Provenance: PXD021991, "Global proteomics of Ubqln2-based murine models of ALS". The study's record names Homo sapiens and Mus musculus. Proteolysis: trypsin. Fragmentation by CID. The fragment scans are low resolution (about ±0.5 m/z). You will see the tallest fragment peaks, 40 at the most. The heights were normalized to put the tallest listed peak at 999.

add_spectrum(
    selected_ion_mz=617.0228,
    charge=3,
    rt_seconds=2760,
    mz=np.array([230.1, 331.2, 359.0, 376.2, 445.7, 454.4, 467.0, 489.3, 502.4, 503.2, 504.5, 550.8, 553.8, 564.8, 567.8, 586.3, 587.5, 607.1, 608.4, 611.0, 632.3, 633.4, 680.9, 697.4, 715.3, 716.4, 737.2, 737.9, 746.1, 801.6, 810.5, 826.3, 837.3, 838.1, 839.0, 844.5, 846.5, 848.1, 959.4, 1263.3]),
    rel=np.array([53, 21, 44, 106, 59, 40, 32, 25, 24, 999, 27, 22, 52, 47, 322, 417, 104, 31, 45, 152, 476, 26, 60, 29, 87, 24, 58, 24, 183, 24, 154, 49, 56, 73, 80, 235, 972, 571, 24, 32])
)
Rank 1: [+229.1629]-ESSK[+229.1629]DEEPLK[+229.1629] [very strong, 99%]
Elemental formula: C72[13C]12H140N15[15N]3O27
Error: +0.9 ppm
Bonds covered: 7 of 9
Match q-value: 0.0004
Protein's organism: Mus musculus
Neutral mass: 1848.047 Da
Order not shown by the fragments: S2-K4
Annotated peaks: {"376.2": "y1", "489.3": "y2", "586.3": "y3", "715.3": "y4", "844.5": "y5", "959.4": "y6", "746.1": "y9(2+)", "359.0": "b1", "445.7": "b4(2+)", "503.2": "b5(2+)", "567.8": "b6(2+)", "632.3": "b7(2+)", "680.9": "b8(2+)", "331.2": "a1", "611.0": "p-H2O(3+)", "716.4": "y4 iso1"}